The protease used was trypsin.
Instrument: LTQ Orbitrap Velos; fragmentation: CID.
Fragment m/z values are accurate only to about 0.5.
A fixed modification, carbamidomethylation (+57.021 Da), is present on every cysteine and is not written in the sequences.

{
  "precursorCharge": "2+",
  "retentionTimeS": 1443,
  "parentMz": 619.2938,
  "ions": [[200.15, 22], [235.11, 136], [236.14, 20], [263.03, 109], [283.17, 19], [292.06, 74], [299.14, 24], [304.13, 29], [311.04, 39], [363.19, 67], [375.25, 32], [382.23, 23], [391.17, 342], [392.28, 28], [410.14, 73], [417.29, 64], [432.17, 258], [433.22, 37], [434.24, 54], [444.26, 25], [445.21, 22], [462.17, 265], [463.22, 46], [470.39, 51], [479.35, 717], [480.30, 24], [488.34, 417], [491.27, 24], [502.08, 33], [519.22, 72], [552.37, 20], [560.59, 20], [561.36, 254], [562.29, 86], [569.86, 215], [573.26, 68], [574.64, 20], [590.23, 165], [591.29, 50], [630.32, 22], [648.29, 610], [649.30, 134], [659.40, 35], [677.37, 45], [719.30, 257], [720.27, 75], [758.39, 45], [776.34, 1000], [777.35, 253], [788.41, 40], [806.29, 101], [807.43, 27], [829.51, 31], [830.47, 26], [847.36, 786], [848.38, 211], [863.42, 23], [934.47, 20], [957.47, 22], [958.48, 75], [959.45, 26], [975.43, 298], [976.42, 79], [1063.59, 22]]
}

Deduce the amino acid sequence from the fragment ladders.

The uncharged mass of the precursor at m/z 619.2938 (2+) is 1236.573 Da.

The y series goes from the C-terminus, and its starting value is water plus a proton (19.018):
y2 304.13: +285.11 = a gap (could be E + R, or V + W, in either order)
y3 375.25: +71.12 = A
y4 432.17: +56.92 = G
y5 561.36: +129.19 = E
y6 648.29: +86.93 = S
y7 719.30: +71.01 = A
y8 776.34: +57.04 = G
y9 847.36: +71.02 = A
y10 975.43: +128.07 = K/Q
Intact peptide (MH+) less the final y ion: 262.15 = a gap (could be D + F, or D + M(+15.99), or M + M, or V + Y, in either order)

In the b series, reading runs from the N-terminus and begins at a proton (1.007):
b2 263.03: +262.02 = a gap (could be D + F, or D + M(+15.99), or M + M, or V + Y, in either order)
b3 391.17: +128.14 = K/Q
b4 462.17: +71.00 = A
b5 519.22: +57.05 = G
b6 590.23: +71.01 = A
b7 677.37: +87.14 = S
b8 806.29: +128.92 = E
b9 863.42: +57.13 = G
b10 934.47: +71.05 = A
b11 1063.59: +129.12 = E
Last b -> MH+ - H2O (whole peptide): 155.98 = R

From these steps alone: {262.02}(K/Q)AGASEGAER.

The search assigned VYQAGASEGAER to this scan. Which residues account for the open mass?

262.02 = VY (calculated 262.132)
Calculated mass 1236.573 Da; observed 1236.573 Da.

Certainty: very strong, 99%
Matched peaks:
mz,ion
304.13,y2
375.25,y3
432.17,y4
561.36,y5
648.29,y6
719.30,y7
776.34,y8
847.36,y9
975.43,y10
488.34,y10++
569.86,y11++
263.03,b2
391.17,b3
462.17,b4
519.22,b5
590.23,b6
677.37,b7
806.29,b8
863.42,b9
934.47,b10
1063.59,b11
630.32,y6-H2O
758.39,y8-H2O
957.47,y10-H2O
958.48,y10-NH3
479.35,y10-H2O++
444.26,b4-H2O
573.26,b6-NH3
659.40,b7-H2O
788.41,b8-H2O
235.11,a2
363.19,a3
434.24,a4
491.27,a5
392.28,b3 isotope
433.22,y4 isotope
463.22,b4 isotope
562.29,y5 isotope
591.29,b6 isotope
649.30,y6 isotope
720.27,y7 isotope
777.35,y8 isotope
807.43,b8 isotope
848.38,y9 isotope
959.45,y10-NH3 isotope
976.42,y10 isotope